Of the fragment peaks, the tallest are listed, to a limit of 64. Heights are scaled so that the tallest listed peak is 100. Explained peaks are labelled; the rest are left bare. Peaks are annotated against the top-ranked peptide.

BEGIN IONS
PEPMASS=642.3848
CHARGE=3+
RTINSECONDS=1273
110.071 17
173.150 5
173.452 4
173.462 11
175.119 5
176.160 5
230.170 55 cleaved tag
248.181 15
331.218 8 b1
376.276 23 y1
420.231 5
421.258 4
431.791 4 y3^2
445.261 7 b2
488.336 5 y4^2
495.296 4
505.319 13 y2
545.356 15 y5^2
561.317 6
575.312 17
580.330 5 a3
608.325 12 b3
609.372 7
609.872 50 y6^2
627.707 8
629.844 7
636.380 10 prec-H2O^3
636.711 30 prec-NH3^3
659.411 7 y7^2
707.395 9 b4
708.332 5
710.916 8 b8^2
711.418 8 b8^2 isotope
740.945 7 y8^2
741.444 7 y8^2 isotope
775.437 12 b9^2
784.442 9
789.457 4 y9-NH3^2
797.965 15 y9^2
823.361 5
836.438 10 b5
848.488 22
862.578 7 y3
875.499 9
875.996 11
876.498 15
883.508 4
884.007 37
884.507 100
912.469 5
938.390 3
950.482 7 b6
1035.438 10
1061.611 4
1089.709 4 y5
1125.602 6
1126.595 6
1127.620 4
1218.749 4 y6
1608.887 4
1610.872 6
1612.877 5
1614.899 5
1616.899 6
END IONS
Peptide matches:
1) (tmt)-TNYVENLK(tmt)EK(tmt) (confidence 99%)
Modifications: a TMT 6/10/11-plex tag on the N-terminus, a TMT 6/10/11-plex tag on K8 and a TMT 6/10/11-plex tag on K10; Elemental formula: C78[13C]12H148N17[15N]3O25; Theoretical neutral mass: 1924.1238 Da; Precursor mass error: +4.5 ppm; Explained intensity: 46%; Backbone bonds with an ion: 9 of 9; Protein match: Outer dynein arm-docking complex subunit 4 (ODAD4, Q96NG3); Residues: 497-506; Organism: Homo sapiens

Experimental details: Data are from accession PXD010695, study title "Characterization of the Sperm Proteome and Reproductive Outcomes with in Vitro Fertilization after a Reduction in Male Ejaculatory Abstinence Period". Sample from Homo sapiens. The sample: material: sperm from semen; clinical group: normal. Proteolysis was carried out with trypsin. Mass spectrometer: Orbitrap Fusion. Fragmentation method: HCD.